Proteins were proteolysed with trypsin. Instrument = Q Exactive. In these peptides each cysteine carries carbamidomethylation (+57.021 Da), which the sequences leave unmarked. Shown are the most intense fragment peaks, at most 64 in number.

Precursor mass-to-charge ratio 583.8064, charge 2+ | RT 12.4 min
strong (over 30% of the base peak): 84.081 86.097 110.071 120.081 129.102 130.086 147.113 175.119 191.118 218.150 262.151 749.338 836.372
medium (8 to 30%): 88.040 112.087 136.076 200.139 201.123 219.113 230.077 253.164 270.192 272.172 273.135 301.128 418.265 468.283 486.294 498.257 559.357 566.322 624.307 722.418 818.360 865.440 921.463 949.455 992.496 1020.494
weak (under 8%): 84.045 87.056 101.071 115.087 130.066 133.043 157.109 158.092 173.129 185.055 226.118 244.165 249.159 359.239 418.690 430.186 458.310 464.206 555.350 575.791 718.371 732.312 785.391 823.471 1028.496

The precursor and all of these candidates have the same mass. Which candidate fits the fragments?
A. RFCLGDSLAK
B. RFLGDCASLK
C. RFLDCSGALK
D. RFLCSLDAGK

Option A. Series b and y, matched ions: 9 for A, 4 for B, 4 for C and 2 for D.

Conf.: 90%
Matched peaks:
- 84.08: K-17 immonium
- 86.10: L/I immonium
- 88.04: D immonium
- 112.09: R-17 immonium
- 120.08: F immonium
- 129.10: y1-18
- 130.09: y1-17
- 133.04: C(cam) immonium
- 147.11: y1
- 200.14: y2-18
- 201.12: y2-17
- 218.15: y2
- 418.27: y4
- 418.69: b7^2+
- 464.21: b3
- 732.31: b6-17
- 749.34: b6
- 818.36: b7-18
- 836.37: b7
- 921.46: a8
- 949.46: b8
- 992.50: a9
- 1020.49: b9